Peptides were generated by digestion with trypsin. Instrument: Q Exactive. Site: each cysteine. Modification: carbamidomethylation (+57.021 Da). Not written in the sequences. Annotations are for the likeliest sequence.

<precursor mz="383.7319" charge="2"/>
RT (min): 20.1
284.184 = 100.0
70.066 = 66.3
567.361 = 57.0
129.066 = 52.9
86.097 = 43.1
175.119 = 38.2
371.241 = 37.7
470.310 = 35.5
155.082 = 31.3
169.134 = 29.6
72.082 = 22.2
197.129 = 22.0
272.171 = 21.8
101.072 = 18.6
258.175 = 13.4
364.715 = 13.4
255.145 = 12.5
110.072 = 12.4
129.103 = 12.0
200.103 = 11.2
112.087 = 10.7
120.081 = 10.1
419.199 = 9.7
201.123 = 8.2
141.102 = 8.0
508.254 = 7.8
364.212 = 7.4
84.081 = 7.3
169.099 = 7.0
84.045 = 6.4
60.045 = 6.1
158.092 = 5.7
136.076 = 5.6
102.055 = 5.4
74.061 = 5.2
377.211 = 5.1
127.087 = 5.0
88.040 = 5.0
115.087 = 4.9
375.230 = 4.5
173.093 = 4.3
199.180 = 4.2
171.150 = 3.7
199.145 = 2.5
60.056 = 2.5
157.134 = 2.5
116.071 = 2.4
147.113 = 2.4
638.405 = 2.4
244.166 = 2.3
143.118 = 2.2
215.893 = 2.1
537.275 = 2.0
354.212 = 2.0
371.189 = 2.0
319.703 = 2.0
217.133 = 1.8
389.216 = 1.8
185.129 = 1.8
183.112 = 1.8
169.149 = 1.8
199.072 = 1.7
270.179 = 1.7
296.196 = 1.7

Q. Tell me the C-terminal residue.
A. Arginine, i.e. R.

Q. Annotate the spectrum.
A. 175.12: y1, 272.17: y2, 371.24: y3, 470.31: y4, 567.36: y5, 284.18: y5++, 638.41: y6, 319.70: y6++, 129.07: b2, 200.10: b3, 158.09: y1-NH3, 255.15: y2-NH3, 354.21: y3-NH3, 101.07: a2, 141.10: int AP-CO, 169.10: int AP, 169.13: int PV-CO, 171.15: int VV-CO, 197.13: int PV, 199.15: int VV, 296.20: int PVV, 70.07: imm P, 72.08: imm V, 112.09: imm R-NH3

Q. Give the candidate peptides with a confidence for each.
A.
* GAAPVVPR [99%]